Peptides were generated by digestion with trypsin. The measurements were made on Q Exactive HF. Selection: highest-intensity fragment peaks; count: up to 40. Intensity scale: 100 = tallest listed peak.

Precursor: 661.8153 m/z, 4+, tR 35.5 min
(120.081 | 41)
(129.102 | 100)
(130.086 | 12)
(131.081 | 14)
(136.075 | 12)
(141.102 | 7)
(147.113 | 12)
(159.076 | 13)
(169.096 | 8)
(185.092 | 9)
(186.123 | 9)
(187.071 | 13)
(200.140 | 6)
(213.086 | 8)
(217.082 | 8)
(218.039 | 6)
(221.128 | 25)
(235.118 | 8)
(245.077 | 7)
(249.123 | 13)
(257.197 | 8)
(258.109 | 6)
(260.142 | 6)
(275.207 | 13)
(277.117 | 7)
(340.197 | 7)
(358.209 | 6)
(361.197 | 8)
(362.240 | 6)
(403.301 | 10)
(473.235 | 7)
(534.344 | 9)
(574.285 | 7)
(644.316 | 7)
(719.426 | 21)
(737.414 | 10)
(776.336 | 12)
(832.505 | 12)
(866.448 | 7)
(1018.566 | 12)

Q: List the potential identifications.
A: SAKADTSDQTTFEDEGEIGQMKKK, near certain, 99%

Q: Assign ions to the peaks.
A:
y1	147.113
y2	275.207
y3	403.301
y4	534.344
y6	719.426
y7	832.505
y9	1018.566
y9+++	340.197
b2	159.076
b4	358.209
b5	473.235
b6	574.285
b8	776.336
y1-H2O	129.102
y1-NH3	130.086
y2-H2O	257.197
a2	131.081
int(AD)	187.071
int(AK)	200.140
int(DT)	217.082
int(TF-CO)	221.128
int(ED)	245.077
int(TF)	249.123
int(MK)	260.142
int(FE)	277.117
F immonium	120.081

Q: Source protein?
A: RNA polymerase II degradation factor 1 (IFM53868_08869, A0ABQ1B9Y4, Aspergillus udagawae), residues 35 to 58 (other genes whose proteins hold it: 3).

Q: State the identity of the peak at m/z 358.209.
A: m/z 358.209 is labelled b4, which refers to the first 4 residues (SAKA), charge 1+.

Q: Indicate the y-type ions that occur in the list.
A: y1, y2, y3, y4, y6, y7 and y9.

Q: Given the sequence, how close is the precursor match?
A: -0.5 ppm, based on a calculated m/z of 661.8156.